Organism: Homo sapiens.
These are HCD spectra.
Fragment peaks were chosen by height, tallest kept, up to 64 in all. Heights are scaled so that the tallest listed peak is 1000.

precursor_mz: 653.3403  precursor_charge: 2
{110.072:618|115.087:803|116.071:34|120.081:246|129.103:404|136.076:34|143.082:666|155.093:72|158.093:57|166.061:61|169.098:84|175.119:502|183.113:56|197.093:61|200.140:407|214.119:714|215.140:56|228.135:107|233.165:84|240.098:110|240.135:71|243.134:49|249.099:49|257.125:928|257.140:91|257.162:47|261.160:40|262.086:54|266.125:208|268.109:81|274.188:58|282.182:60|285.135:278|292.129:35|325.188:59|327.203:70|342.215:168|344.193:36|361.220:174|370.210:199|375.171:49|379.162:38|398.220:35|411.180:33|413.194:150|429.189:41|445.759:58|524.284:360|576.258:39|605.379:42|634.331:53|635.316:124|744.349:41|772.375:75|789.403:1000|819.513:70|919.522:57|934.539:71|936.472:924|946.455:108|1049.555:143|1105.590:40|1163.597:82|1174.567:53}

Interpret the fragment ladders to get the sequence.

Given a precursor m/z of 653.3403 and a charge of 2+, the neutral mass equals 1304.666 Da.

y ladder from the C-terminus, baseline water + proton = 19.018:
y1 175.119: +156.101 = R
y2 274.188: +99.069 = V
y3 361.220: +87.032 = S
y4 524.284: +163.064 = Y
y6 789.403: +265.119 = possibly H + Q (order not shown)
y7 936.472: +147.069 = F
y8 1049.555: +113.083 = L/I
y9 1163.597: +114.042 = N
From the final y ion to the full peptide (MH+): 142.08 = maybe A + A

b series from the N-terminal end, starting value H+ (1.007):
b? 143.082: +142.075 = maybe A + A
b? 257.125: +114.043 = N
b? 370.210: +113.085 = L/I

Reading, N- to C-terminus: [142.075 Da]NLF[265.119 Da]YSVR (unresolved stretches are given as masses). Each L may be isoleucine.

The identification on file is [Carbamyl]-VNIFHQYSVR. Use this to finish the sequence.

The gap of 142.075 is [Carbamyl]-V, calculated 142.074.
The gap of 265.119 is HQ, calculated 265.117.
Peptide mass: 1304.663 Da (calculated).

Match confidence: confident, 99%
Annotation: 175.12: y1 | 274.19: y2 | 361.22: y3 | 524.28: y4 | 789.40: y6 | 936.47: y7 | 1049.56: y8 | 1163.60: y9 | 143.08: b1 | 257.13: b2 | 370.21: b3 | 158.09: y1-NH3 | 257.16: y2-NH3 | 344.19: y3-NH3 | 634.33: y5-H2O | 635.32: y5-NH3 | 772.38: y6-NH3 | 240.10: b2-NH3 | 115.09: a1 | 342.22: a3 | 200.14: NI-CO internal | 228.14: NI internal | 233.17: IF-CO internal | 257.14: FH-CO internal | 261.16: IF internal | 266.13: HQ internal | 285.14: FH internal | 292.13: QY internal | 379.16: QYS internal | 398.22: IFH internal | 413.19: FHQ internal | 429.19: HQY internal | 576.26: FHQY internal | 110.07: Imm-H | 120.08: Imm-F | 136.08: Imm-Y